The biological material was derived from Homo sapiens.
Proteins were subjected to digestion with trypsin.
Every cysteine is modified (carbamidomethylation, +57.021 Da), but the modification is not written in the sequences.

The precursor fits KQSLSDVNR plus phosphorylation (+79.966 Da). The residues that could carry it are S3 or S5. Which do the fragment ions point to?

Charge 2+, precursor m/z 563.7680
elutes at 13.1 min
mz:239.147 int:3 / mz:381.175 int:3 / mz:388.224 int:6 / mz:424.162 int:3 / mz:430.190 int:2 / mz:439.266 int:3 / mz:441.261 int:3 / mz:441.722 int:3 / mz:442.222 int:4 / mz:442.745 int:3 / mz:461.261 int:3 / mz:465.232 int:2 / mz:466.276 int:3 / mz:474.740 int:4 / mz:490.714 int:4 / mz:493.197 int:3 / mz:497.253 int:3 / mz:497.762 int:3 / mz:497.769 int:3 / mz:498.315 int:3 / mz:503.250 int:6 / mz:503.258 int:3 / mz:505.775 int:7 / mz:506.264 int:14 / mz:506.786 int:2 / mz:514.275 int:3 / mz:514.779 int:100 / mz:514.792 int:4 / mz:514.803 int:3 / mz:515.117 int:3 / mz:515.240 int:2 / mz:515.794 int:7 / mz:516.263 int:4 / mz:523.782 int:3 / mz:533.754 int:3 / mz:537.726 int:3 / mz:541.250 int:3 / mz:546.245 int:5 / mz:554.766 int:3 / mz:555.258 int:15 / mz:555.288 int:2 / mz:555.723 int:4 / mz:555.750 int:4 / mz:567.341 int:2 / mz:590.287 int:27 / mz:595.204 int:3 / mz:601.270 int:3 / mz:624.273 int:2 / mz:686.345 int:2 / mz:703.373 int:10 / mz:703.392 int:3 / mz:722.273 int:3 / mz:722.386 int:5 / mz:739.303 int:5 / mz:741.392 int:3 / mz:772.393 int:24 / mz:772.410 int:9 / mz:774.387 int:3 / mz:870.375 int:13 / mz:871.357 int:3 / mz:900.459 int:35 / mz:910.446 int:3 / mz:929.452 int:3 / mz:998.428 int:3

The site turns out to be S3: KQS[Phospho]LSDVNR. Placement on S3 fits b3 at 424.162, y5 at 590.287 and y6 at 703.373; placement on S5 does not.

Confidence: confident
Marked peaks:
b2-H2O 239.147
y3 388.224
b3 424.162
b4-H3PO4 439.266
y8-H2O++ 490.714
y4 503.258
precursor-H3PO4++ 514.779
precursor-H2O++ 554.766
precursor-NH3++ 555.258
y5 590.287
b5 624.273
y6-NH3 686.345
y6 703.373
b6-NH3 722.273
b6 739.303
y7-H3PO4 772.393
y7 870.375
y8-H3PO4 900.459
y8 998.428